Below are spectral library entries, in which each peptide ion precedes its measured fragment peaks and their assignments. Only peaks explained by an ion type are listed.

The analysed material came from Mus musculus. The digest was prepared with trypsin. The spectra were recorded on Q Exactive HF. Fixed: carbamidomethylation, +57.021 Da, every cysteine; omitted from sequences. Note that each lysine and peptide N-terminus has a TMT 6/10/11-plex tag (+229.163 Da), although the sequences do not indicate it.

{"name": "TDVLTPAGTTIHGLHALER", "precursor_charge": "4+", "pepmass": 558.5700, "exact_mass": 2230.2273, "Mz": [102.056,110.072,158.093,175.119,230.171,308.173,446.246,466.756,488.279,517.318,545.314,625.341,630.404,658.399,738.428,741.439,795.449,932.508,1045.591], "RelativeIntensity": [5,62,9,27,100,9,88,9,10,9,64,11,6,31,11,10,34,33,6], "assignment": ["immonium E","immonium H","y1-17","y1","tag ion","internal IHG","b2","y8^2","y4","a3","b3","y5","a4","b4","y6","b5-18","y7","y8","y9"]}
How sure: fairly high

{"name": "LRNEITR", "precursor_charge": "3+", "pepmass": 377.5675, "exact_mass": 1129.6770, "Mz": [102.056,112.087,157.109,158.093,175.119,197.129,215.140,230.171,244.093,250.182,259.141,276.167,298.689,307.203,315.259,343.255,371.724,389.251,428.269,482.329,500.282,518.295,596.373,615.311,632.336,725.414,771.407], "RelativeIntensity": [25,40,6,34,100,6,11,60,8,23,28,69,6,11,19,32,48,43,7,24,12,23,28,10,23,18,10], "assignment": ["immonium E","immonium R-17","y1-18","y1-17","y1","internal IT-18","internal IT","tag ion","internal NE","b2^2","y2-17","y2","b3-17^2","b3^2","a1","b1","b4^2","y3","b5^2","b2-17","y4-18","y4","b3-17","y5-17","y5","b4-17","y6-17"]}
How sure: high

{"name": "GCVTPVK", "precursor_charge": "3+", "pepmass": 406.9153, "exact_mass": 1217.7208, "Mz": [201.124,230.170,259.197,286.702,287.192,359.250,376.276,419.228,447.223,475.345,518.297,546.292,572.398,619.346,629.328,647.340], "RelativeIntensity": [3,43,4,5,21,2,76,52,100,37,33,24,51,3,6,4], "assignment": ["internal VT","tag ion","a1","y3^2","b1","y1-17","y1","a2","b2","y2","a3","b3","y3","a4","b4-18","b4"]}
How sure: high

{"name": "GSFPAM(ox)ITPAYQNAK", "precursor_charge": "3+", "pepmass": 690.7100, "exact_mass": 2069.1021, "Mz": [101.072,120.081,136.076,141.102,169.097,215.140,230.171,252.134,270.145,287.192,292.130,316.133,332.161,346.229,374.224,376.276,447.314,460.219,493.298,503.284,521.293,561.357,618.346,672.388,772.422,836.419,852.479,923.516,1020.569], "RelativeIntensity": [4,8,20,14,23,6,100,4,4,8,4,8,6,12,30,48,36,5,34,4,87,28,7,10,21,27,11,6,21], "assignment": ["immonium Q","immonium F","immonium Y","internal PA-28","internal PA","internal IT","tag ion","internal TPA-18","internal TPA","b1","internal YQ","internal PAM(ox)","internal SFP","a2","b2","y1","y2","internal PAYQ","a3","b3-18","b3","y3","b4","y4-17","b6-64","b6","y5","y6","y7"]}
How sure: high